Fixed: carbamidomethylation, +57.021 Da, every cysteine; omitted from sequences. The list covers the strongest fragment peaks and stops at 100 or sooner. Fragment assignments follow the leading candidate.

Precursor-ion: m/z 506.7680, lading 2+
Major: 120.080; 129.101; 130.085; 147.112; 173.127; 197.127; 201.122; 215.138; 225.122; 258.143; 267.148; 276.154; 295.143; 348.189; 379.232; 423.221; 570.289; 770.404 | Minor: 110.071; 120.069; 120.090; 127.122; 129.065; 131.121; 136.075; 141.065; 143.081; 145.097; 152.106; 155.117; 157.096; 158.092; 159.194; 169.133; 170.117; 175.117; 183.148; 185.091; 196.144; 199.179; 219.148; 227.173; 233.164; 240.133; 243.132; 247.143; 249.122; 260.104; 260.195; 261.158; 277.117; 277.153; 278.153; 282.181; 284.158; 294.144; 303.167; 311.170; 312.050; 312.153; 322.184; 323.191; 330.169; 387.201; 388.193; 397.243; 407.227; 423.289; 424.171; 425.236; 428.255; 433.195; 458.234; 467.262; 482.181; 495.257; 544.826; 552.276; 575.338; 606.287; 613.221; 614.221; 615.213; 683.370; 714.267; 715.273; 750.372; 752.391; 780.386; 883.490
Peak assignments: 120.080 [Imm-F] | 129.101 [y1-H2O] | 130.085 [y1-NH3] | 147.112 [y1] | 173.127 [LS-CO internal] | 201.122 [LS internal] | 215.138 [a2] | 225.122 [b2-H2O] | 233.164 [IF-CO internal] | 243.132 [b2] | 249.122 [FE-CO internal] | 258.143 [y2-H2O] | 261.158 [IF internal] | 267.148 [FF-CO internal] | 276.154 [y2] | 277.117 [FE internal] | 295.143 [FF internal] | 312.153 [b3-H2O] | 348.189 [SIF internal] | 423.221 [y3] | 425.236 [b4-H2O] | 495.257 [SIFF internal] | 552.276 [y4-H2O] | 570.289 [y4] | 683.370 [y5] | 752.391 [y6-H2O] | 770.404 [y6] | 883.490 [y7]
Hits:
1. ELSIFFEK (0.99)
Mods: none | Molecular formula: C49H73N9O14 | Calculated mass: 1011.5277 Da | Mass error: -6.2 ppm | Share of listed intensity explained: 71% | Cleavages seen: 7 of 7 | Precursor neutral mass: 1011.521 Da

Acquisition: Enzymatic digestion was performed using trypsin. Fragmentation: HCD; instrument: Orbitrap Exploris 480.